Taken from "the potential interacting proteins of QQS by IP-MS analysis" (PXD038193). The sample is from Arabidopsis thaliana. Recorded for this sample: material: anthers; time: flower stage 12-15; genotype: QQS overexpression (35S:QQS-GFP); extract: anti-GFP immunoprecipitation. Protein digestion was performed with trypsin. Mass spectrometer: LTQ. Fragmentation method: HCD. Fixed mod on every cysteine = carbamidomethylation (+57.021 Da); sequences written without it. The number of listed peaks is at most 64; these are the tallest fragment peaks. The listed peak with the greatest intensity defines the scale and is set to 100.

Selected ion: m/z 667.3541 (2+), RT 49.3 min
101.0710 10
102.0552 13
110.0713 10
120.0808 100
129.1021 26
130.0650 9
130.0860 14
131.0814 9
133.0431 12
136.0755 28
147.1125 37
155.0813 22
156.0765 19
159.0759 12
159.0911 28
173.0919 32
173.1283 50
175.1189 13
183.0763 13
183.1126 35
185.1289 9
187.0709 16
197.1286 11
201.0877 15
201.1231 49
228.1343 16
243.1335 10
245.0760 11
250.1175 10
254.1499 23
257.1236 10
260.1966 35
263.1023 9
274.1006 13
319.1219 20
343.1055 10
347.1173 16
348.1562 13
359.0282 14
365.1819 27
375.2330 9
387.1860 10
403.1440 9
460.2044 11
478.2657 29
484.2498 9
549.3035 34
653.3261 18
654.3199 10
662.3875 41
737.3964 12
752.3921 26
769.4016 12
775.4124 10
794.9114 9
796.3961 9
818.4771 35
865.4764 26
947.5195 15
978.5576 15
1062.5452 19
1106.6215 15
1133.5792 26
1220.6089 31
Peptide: ISADEGVLALW[Dioxidation]K 0.90
Calculated mass: 1332.6925 Da
Precursor mass error: +0.8 ppm
Bonds covered: 10 of 11
Precursor neutral mass: 1332.694 Da
Order taken from the database: G6-V7
Peaks accounted for:
Imm-E	102.0552
y_1-H2O+	129.1021
y_1-NH3+	130.0860
int SA-CO	131.0814
y_1+	147.1125
int SA	159.0759
Imm-W	159.0911
a_2+	173.1283
b_2-H2O+	183.1126
int LA	185.1289
int AD	187.0709
b_2+	201.1231
int DE	245.0760
b_3-H2O+	254.1499
int SAD	274.1006
y_2-NH3+	348.1562
y_2+	365.1819
b_4+	387.1860
int SADE	403.1440
y_3+	478.2657
y_4+	549.3035
y_5+	662.3875
y_7+	818.4771
y_8+	947.5195
y_9+	1062.5452
y_10+	1133.5792
y_11+	1220.6089